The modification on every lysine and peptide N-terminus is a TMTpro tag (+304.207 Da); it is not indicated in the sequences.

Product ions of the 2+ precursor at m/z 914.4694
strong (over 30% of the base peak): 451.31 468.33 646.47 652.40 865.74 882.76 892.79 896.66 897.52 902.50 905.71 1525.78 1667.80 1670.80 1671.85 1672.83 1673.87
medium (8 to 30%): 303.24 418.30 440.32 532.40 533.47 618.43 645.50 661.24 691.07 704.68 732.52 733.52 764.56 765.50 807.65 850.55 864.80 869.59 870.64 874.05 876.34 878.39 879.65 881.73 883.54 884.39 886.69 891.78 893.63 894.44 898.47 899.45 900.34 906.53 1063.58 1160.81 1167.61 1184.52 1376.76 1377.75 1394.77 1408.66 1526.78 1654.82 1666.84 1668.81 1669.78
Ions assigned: y2 (303.24); y10 (1167.61); y12 (1394.77); b3 (661.24); b11 (1525.78); y5-18 (618.43); y12-18 (1376.76); y12-17 (1377.75); precursor-18^2 (905.71); b11+i (1526.78)
Peptide call: ENLNAQMSSVFQR, 45%
Measured neutral mass: 1826.924 Da

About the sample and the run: Sample origin: Homo sapiens. Sample details: strain: HEK293T; material: cultured cells; extract: AHA-labelled newly synthesized proteins, streptavidin enrichment. Digest: trypsin. The instrument was Orbitrap Fusion Lumos, and the fragmentation method was CID. The fragment scans are low resolution (about ±0.5 m/z).